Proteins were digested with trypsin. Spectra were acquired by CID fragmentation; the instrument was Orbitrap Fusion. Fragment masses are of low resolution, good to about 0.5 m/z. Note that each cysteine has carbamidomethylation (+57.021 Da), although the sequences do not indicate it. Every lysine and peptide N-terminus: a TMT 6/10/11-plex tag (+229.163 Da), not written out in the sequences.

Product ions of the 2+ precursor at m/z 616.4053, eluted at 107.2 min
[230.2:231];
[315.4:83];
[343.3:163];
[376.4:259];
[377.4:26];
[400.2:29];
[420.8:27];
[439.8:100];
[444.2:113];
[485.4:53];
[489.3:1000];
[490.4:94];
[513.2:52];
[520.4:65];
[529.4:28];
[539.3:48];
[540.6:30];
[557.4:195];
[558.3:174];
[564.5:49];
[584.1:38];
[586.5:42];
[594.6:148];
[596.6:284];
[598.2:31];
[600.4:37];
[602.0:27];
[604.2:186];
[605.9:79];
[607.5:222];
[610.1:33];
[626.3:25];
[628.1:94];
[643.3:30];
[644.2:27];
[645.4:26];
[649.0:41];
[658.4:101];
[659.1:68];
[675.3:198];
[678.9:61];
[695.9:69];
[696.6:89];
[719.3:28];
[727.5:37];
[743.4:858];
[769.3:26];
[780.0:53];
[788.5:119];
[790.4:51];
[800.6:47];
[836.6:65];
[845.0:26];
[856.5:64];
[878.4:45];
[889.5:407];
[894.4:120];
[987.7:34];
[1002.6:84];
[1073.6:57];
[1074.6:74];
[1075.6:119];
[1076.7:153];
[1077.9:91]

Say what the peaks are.
y1+ +K	376.4
y2+ +L	489.3
y3+ +D	604.2
y4+ +A	675.3
y5+ +L	788.5
y6+ +T	889.5
b1+ +I	343.3
b2+ +T	444.2
b3+ +L	557.4
b5+ +AD	743.4
b6+ +L	856.5
y4-NH3+	658.4
b3-H2O+	539.3
a1+	315.4
a3+	529.4
a4+	600.4
precursor-H2O++	607.5
y1+ isotope	377.4
y2+ isotope	490.4

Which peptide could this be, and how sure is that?
ITLADLK
Confidence in the match: secure, 99%

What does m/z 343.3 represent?
You are looking at b1+ at m/z 343.3, which corresponds to the first residue (I), charge 1+.

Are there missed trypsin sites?
None.

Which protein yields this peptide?
Serine/threonine protein phosphatase 2A regulatory subunit B''beta (PAPYR_1160, A0ABQ8UUH0), residues 172 to 178.

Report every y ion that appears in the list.
y1, y2, y3, y4, y5 and y6.